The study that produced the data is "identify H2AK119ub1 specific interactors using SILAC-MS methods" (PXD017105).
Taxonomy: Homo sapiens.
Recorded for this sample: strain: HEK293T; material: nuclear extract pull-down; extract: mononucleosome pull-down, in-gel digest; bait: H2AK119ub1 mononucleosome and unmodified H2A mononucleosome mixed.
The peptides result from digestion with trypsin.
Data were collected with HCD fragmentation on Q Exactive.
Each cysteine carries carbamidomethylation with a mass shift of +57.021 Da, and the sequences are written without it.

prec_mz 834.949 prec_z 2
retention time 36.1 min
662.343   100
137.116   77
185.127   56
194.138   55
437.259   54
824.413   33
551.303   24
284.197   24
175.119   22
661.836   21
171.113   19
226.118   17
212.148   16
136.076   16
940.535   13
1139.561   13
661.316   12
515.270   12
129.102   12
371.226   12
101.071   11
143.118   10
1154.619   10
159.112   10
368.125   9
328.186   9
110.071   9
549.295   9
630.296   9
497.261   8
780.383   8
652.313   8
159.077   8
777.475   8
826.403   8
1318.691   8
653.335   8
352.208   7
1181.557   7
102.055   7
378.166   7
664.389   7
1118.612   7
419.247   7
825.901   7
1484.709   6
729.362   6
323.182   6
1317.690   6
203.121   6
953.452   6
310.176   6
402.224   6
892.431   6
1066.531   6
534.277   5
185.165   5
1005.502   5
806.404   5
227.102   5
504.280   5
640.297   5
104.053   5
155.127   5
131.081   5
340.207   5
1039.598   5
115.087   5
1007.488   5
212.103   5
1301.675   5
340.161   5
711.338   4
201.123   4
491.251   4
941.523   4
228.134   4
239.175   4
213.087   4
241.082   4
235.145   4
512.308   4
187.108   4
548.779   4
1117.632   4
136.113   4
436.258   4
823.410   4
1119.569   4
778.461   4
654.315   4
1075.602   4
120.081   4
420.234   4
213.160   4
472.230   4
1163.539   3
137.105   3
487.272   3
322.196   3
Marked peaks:
* 155.127 = y1
* 212.148 = y2
* 340.207 = y3
* 437.259 = y4
* 551.303 = y5
* 664.389 = y6
* 777.475 = y7
* 940.535 = y8
* 1039.598 = y9
* 1154.619 = y10
* 1317.690 = y11
* 159.077 = b2
* 352.208 = b4
* 515.270 = b5
* 630.296 = b6
* 729.362 = b7
* 892.431 = b8
* 1005.502 = b9
* 1118.612 = b10
* 137.116 = y1-H2O
* 194.138 = y2-H2O
* 322.196 = y3-H2O
* 323.182 = y3-NH3
* 419.247 = y4-H2O
* 420.234 = y4-NH3
* 534.277 = y5-NH3
* 497.261 = b5-H2O
* 131.081 = a2
* 487.272 = a5
* 340.161 = int NPQ
* 378.166 = int YDV
* 472.230 = int GK[+8.0142]YD
* 491.251 = int DVYL
* 504.280 = int YLIN
* 101.071 = imm. Q
* 136.076 = imm. Y
* 1318.691 = y11 isotope
Ranking: {"SAGK[+8.0142]YDVYLINPQGK[+8.0142]": "99%"}
Elemental formula: C63[13C]12H117N15[15N]4O23; Calculated mass: 1667.8854 Da; Bond coverage: 12 of 14; Protein: Methyl-CpG-binding protein 2 (MECP2, P51608); Taxon: Homo sapiens; Precursor neutral mass: 1667.883 Da